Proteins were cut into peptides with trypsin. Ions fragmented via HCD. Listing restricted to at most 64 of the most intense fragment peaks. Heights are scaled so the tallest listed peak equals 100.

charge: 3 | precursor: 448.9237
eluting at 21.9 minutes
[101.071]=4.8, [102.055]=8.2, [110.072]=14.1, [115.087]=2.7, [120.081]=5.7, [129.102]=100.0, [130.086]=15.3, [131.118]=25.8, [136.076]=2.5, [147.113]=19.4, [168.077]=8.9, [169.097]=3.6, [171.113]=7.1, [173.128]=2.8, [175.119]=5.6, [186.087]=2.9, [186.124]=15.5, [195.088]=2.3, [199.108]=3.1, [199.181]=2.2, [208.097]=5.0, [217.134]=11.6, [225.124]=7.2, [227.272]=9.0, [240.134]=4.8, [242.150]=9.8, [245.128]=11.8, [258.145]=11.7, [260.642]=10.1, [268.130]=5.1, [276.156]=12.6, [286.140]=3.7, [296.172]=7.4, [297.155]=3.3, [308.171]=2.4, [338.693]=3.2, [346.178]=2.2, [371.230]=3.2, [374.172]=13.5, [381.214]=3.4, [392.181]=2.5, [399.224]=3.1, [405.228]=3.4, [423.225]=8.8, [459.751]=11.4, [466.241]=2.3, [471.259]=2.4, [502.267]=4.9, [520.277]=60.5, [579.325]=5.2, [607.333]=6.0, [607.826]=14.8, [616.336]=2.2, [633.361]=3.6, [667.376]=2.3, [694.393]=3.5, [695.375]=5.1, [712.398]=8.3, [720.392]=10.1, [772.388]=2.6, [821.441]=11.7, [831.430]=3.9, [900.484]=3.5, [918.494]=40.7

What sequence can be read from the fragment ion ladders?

Given a precursor m/z of 448.9237 and a charge of 3+, the neutral mass equals 1343.749 Da.

y series read C-terminus first; origin at water plus a proton (19.018):
y1 147.113: +128.095 = K
y2 276.156: +129.043 = E
y3 423.225: +147.069 = F
y4 520.277: +97.052 = P
y5 633.361: +113.084 = L/I
y6 720.392: +87.031 = S
y7 821.441: +101.049 = T
y8 918.494: +97.053 = P
From: last y ion; to: whole peptide (MH+); difference: 426.26 = residues left unassigned

b series from the N-terminal end, starting value H+ (1.007):
b2 242.150: +241.143 = possibly L/I + Q (order not shown)
b? 712.398: +470.248 = residues left unassigned

Across the two ladders, b 242.150 to the complement of y 918.494: 185.12 = possibly G + K (order not shown)

Together the steps give [gap 241.143][gap 185.12]PTSLPFEK, with each open stretch written as its mass. Read L as L or I.

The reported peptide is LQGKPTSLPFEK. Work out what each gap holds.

LQ accounts for the 241.143 gap (calc. 241.143).
GK accounts for the 185.12 gap (calc. 185.116).
Total: 1343.745 Da calculated, 1343.749 Da from the precursor.

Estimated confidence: 0.99
Fragment ions:
ion	m/z
imm Q	101.071
imm E	102.055
imm F	120.081
y_1-H2O	129.102
y_1-NH3	130.086
y_1	147.113
internal PT-CO	171.113
internal QG	186.087
internal GK	186.124
internal PT	199.108
internal PF-CO	217.134
b_2-NH3	225.124
b_2	242.150
internal PF	245.128
y_2-H2O	258.145
y_4++	260.642
internal PTS-H2O	268.130
y_2	276.156
internal PTS	286.140
internal PFE	374.172
internal PTSL	399.224
y_3	423.225
y_8++	459.751
y_4-H2O	502.267
y_4	520.277
y_11-H2O++	607.333
y_11-NH3++	607.826
y_11++	616.336
y_5	633.361
b_7-H2O	694.393
b_7-NH3	695.375
b_7	712.398
y_6	720.392
y_7	821.441
y_8-H2O	900.484
y_8	918.494